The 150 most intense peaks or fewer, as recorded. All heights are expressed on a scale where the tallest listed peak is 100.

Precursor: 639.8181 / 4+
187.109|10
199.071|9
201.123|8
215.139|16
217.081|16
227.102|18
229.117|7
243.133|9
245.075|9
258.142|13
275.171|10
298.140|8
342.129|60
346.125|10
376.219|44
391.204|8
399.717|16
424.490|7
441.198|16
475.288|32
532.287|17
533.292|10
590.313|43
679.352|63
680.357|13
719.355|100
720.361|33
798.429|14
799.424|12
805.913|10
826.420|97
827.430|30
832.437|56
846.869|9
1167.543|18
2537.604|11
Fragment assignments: 275.171 = y2, 376.219 = y3, 475.288 = y4, 590.313 = y5, 719.355 = y6, 832.437 = y7, 532.287 = b4, 679.352 = b5, 826.420 = b6, 1167.543 = b9, 258.142 = y2-17, 798.429 = a6, 187.109 = internal VS, 199.071 = internal SE-18, 201.123 = internal VT, 215.139 = internal EL-28, 217.081 = internal SE, 227.102 = internal PE, 229.117 = internal VE, 243.133 = internal EL, 245.075 = internal ED, 342.129 = internal PED, 346.125 = internal SEE, 441.198 = internal PEDV, 533.292 = b4 M+1, 680.357 = b5 M+1, 720.361 = y6 M+1, 827.430 = b6 M+1
Call: FRVEFFPEDVSEELIEDVTQK (prob. 0.99)
Theoretical neutral mass: 2555.2431 Da
Matched intensity: 91%
From protein: FERM domain-containing protein (TRIADDRAFT_25177, B3RY21)
Residues: 76-96
Precursor neutral mass: 2555.243 Da
Order not shown by the fragments: F1-E4, P7-D9, V10-L14, Q20-K21

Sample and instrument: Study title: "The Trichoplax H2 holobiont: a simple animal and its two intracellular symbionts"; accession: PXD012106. Sample: Trichoplax sp. H2. The sample: material: whole animals. enzyme=trypsin. Instrument and fragmentation method: Q Exactive, HCD.